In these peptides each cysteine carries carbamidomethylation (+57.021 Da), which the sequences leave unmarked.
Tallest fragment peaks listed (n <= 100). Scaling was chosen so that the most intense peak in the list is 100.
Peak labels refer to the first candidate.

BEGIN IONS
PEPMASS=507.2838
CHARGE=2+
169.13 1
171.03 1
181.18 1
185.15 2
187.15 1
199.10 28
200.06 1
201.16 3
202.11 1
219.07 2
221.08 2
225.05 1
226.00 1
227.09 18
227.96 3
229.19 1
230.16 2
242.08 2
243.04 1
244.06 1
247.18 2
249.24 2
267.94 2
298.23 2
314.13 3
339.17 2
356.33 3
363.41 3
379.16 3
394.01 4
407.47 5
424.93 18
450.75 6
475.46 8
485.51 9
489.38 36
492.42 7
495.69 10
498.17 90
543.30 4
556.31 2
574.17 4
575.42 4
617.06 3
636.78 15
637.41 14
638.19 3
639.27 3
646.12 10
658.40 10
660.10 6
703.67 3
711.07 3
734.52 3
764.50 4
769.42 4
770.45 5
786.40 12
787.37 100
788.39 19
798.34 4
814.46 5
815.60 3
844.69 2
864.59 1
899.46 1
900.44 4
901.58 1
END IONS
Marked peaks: 787.37 is y(7) | 498.17 is prec-H2O 2+ | 199.10 is a(2) | 788.39 is y(7) isotope | 227.09 is b(2) | 658.40 is y(6) | 450.75 is y(8) 2+ | 770.45 is y(7)-NH3 | 900.44 is y(8) | 769.42 is y(7)-H2O | 543.30 is y(5) | 356.33 is b(3) | 901.58 is y(8) isotope
First choice: LIEDSTLSK(+8) (confident)
Error: -0.1 ppm
Intensity explained: 54%
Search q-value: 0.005
Protein: Ubiquitin carboxyl-terminal hydrolase 24 (USP24, Q9UPU5)
Residues: 413-421
Taxon: Homo sapiens
Precursor neutral mass: 1012.553 Da

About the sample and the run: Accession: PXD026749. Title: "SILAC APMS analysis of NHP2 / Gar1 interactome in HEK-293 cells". Sample species: Homo sapiens. The digest was prepared with trypsin. Spectrometer: LTQ Orbitrap Elite. Fragments were measured at unit resolution, so match them within 0.5 m/z.